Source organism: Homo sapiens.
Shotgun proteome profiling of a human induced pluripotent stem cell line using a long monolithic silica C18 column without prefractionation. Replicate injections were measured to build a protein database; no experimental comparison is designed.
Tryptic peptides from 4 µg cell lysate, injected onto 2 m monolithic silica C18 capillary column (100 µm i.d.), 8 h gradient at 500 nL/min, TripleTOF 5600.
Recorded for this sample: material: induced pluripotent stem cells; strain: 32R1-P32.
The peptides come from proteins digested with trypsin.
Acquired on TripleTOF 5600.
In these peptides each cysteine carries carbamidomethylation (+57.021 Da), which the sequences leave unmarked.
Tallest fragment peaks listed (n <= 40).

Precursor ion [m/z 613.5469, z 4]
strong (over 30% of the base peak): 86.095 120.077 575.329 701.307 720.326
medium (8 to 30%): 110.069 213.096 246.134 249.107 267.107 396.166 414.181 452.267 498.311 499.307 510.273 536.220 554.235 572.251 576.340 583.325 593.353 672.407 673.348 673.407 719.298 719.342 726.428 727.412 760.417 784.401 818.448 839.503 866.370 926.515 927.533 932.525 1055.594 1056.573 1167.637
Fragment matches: 86.095 = Imm-L/I, 701.307 = b6-H2O, 726.428 = y6, 267.107 = b2, 414.181 = b3, 110.069 = Imm-H, 498.311 = y4, 1055.594 = y9, 583.325 = y10-H2O²⁺, 866.370 = b7, 839.503 = y7, 784.401 = y13-H2O²⁺, 396.166 = b3-H2O, 554.235 = b5-H2O, 926.515 = y8, 572.251 = b5
Assignment: EHFGTFFECLQESLLDLHTK
Estimated confidence: fairly confident, 90%
Chemical formula: C111H163N27O34S
Explained intensity: 38%
Bond coverage: 9 of 19
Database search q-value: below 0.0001
Neutral mass: 2450.158 Da